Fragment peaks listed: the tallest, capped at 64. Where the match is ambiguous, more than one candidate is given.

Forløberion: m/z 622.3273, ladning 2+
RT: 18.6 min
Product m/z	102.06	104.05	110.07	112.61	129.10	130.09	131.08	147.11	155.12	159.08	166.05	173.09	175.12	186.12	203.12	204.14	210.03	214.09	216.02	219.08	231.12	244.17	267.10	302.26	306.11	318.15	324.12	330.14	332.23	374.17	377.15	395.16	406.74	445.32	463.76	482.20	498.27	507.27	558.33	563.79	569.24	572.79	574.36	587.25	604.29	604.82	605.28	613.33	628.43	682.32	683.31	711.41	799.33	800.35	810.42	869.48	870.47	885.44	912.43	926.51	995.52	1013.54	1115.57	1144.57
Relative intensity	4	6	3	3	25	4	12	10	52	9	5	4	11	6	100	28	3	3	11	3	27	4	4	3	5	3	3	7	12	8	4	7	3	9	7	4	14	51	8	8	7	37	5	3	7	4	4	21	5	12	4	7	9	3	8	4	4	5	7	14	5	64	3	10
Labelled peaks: a2 = 203.12, y10 = 1013.54, y10 2+ = 507.27, y11 2+ = 572.79, y2 = 204.14, b2 = 231.12, y1-H2O = 129.10, parent-H2O 2+ = 613.33, y9 = 926.51, y10-H2O 2+ = 498.27, y3 = 332.23, int GT-CO = 131.08, y1 = 147.11, y11 = 1144.57, b8 = 799.33, y4 = 445.32, int GT = 159.08, y11-H2O 2+ = 563.79, y6 = 711.41, b9 = 912.43, y9 2+ = 463.76, y2-H2O = 186.12, imm M = 104.05, y5 = 574.36, y10-H2O = 995.52, y8 = 869.48, imm E = 102.06, y1-NH3 = 130.09, int MS = 219.08, b3 = 318.15, imm H = 110.07, y7 2+ = 406.74
ID: VMSGGTHELKGK
Confidence in the match: 99%
Could also be: none
Theoretical neutral mass: 1242.6391 Da
Share of listed intensity explained: 71%
Bonds covered: 11 of 11
From protein: RNA-binding protein, putative (Esi_0208_0011, D7FQT7)
Residues: 232-243
Observed mass: 1242.640 Da
Residues the ladder does not order: none

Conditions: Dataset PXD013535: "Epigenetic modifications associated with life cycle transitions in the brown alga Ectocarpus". The origin of the sample is Ectocarpus siliculosus. Sample details: strain: Ec32; material: histones from isolated nuclei; extract: acid-extracted histones, SDS-PAGE gel band, protease digest. Digestion was done with trypsin. The measurements used Q Exactive HF-X as the mass spectrometer and HCD for fragmentation.